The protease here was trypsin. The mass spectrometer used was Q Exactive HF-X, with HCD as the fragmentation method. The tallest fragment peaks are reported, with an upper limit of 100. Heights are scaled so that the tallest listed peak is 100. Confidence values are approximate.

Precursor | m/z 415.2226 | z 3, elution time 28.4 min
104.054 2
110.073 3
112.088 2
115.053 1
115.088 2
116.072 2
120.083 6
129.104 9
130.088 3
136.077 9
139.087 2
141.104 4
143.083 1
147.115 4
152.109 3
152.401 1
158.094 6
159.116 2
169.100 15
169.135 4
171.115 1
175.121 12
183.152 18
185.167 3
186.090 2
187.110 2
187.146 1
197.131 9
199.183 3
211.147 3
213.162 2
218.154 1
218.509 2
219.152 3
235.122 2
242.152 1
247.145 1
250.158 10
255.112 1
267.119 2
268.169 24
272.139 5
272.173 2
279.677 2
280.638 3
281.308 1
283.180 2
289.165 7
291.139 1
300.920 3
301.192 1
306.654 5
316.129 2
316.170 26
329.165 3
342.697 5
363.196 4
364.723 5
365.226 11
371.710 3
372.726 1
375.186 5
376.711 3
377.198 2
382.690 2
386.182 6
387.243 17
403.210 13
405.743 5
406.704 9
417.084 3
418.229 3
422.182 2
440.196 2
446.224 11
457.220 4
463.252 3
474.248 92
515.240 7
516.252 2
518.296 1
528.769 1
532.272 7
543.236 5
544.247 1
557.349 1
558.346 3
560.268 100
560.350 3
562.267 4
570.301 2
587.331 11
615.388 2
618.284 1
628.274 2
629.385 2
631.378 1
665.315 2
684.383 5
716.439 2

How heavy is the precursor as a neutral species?
Evaluating 3 × (m/z − 1.00728) gives 1242.646 Da.

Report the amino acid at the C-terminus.
It is arginine (R).

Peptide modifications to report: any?
The answer is no.

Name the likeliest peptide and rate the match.
1) RMSANPIANGGR	0.99

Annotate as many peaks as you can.
imm M	104.054
imm R-NH3	112.088
int. GG	115.053
y1-NH3	158.094
y1	175.121
int. PI-CO	183.152
int. AN	186.090
int. PI	211.147
y3-NH3	272.139
b5(2+)	280.638
y3	289.165
b6(2+)	329.165
y7(2+)	342.697
b3	375.186
b7-NH3(2+)	377.198
y4-NH3	386.182
y4	403.210
a4	418.229
b4	446.224
y5-NH3	457.220
y5	474.248
a5	532.272
b5-NH3	543.236
b5	560.268
y6-NH3	570.301
y6	587.331
y7	684.383

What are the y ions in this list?
y1, y3, y4, y5, y6 and y7.